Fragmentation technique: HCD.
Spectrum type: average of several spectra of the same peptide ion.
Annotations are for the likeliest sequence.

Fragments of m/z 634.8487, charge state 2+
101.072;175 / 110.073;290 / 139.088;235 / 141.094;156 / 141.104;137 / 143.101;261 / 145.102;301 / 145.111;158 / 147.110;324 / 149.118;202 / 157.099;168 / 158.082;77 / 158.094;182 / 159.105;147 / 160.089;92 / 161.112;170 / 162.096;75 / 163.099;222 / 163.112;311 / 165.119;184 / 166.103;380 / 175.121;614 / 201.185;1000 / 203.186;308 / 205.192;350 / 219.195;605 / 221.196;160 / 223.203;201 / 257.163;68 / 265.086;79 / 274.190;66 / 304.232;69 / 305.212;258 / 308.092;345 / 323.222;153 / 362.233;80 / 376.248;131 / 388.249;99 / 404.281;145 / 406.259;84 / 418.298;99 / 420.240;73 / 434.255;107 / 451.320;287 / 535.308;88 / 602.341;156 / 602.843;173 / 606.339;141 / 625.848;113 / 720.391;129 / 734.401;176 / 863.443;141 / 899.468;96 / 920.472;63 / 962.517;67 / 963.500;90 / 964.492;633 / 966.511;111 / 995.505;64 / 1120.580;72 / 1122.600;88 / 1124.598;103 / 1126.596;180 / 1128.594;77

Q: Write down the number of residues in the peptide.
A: Length: 8 residues.

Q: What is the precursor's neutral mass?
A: Result 1267.683 Da; calc: (m/z − 1.00728) × 2.

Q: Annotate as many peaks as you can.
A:
y1 +R	175.121
y2 +V	274.190
y5 +GFQ	606.339
y6 +Q	734.401
y7 +E	863.443
b1 +(itraq8)-T	406.259
b2 +E	535.308
b4 +QG	720.391
y1-NH3	158.094
y2-NH3	257.163
parent-H2O++	625.848
imm. Q	101.072
intact tag	305.212

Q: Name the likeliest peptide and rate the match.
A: (itraq8)-TEQGFQVR
Estimated probability: 0.99
Other possibilities: none in contention

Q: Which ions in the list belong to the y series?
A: y1, y2, y5, y6 and y7.

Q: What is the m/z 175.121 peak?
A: m/z 175.121 is assigned as y1, that is, the last residue (R), charge 1+.

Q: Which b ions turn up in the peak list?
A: b1, b2 and b4.